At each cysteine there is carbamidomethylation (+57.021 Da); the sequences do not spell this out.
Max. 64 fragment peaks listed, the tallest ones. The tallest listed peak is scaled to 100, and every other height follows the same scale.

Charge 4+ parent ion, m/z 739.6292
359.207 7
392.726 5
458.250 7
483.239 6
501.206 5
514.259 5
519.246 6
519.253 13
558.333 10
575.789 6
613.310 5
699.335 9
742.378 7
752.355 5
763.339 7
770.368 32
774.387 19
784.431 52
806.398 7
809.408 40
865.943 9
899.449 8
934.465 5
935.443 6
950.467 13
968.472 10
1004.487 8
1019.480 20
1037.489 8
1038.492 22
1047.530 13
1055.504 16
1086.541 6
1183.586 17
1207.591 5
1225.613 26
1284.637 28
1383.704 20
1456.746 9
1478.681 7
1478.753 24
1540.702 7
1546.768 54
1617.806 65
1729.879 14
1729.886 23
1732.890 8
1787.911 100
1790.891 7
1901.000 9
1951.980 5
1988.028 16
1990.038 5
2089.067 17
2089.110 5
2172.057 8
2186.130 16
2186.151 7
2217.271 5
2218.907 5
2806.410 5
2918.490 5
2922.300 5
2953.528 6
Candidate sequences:
- IPTQSGDAPTSLGIAYVTHFDPEAKPSR 98%
Modified residues: none; Formula: C131H203N35O43; Calculated mass: 2954.4774 Da; Mass error: +3.5 ppm; Cleavages seen: 16 of 27; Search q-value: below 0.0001; Stretches of unproven order: I1-D7, H19-F20, P22-E23, A24-K25, P26-R28
Annotation: 1787.911 is y16; 1617.806 is y14; 1546.768 is y13; 784.431 is y7; 809.408 is y14²⁺; 770.368 is b8; 1284.637 is y11; 1225.613 is b13; 1383.704 is y12; 1183.586 is y10; 2089.067 is y19; 2186.130 is y20; 1988.028 is y18; 1055.504 is b11; 950.467 is b10-H2O; 968.472 is b10; 558.333 is y5; 1901.000 is y17; 865.943 is y15²⁺; 699.335 is b7; 899.449 is y8; 2172.057 is b21; 1037.489 is b11-H2O; 742.378 is a8; 359.207 is y3; 1086.541 is b21²⁺; 752.355 is b8-H2O; 392.726 is y7²⁺; 1207.591 is b13-H2O

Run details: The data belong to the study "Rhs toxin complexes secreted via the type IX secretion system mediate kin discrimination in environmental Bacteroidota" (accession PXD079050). Organism: Chryseobacterium nematophagum. Conditions of this sample: material: culture supernatant (secreted proteins); time: overnight culture; extract: TCA precipitation. The proteins were cleaved with trypsin. Instrument: timsTOF HT.